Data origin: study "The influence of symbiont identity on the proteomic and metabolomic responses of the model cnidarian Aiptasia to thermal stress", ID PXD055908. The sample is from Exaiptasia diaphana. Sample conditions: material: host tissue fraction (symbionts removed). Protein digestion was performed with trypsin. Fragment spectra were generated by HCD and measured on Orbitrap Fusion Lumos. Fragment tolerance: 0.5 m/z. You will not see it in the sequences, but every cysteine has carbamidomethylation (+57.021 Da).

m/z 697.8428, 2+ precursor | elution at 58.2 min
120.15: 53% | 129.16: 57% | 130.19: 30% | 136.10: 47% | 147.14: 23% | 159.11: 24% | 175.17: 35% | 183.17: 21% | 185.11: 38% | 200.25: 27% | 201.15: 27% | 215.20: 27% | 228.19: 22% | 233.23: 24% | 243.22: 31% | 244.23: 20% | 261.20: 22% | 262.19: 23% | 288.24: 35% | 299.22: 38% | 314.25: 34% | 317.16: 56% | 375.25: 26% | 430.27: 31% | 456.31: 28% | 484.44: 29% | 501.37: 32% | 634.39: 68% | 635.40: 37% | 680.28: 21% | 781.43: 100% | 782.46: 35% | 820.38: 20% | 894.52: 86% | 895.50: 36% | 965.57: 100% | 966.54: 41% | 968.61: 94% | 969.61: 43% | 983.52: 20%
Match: DSNLALFGSDLDK (confident)
Mods: none; Bond coverage: 8 of 12; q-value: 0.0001; Source protein: Gelsolin-like domain-containing protein (A0A913XRH3); Protein positions: 17-29; Observed mass: 1393.671 Da; Residues whose order the peaks leave open: D1-N3, G8-D10
Ions assigned:
* 147.14 = y1
* 262.19 = y2
* 375.25 = y3
* 634.39 = y6
* 781.43 = y7
* 894.52 = y8
* 965.57 = y9
* 317.16 = b3
* 430.27 = b4
* 501.37 = b5
* 129.16 = y1-18
* 185.11 = b2-18
* 299.22 = b3-18
* 175.17 = a2
* 120.15 = imm. F
* 635.40 = y6 iso1
* 782.46 = y7 iso1
* 895.50 = y8 iso1
* 966.54 = y9 iso1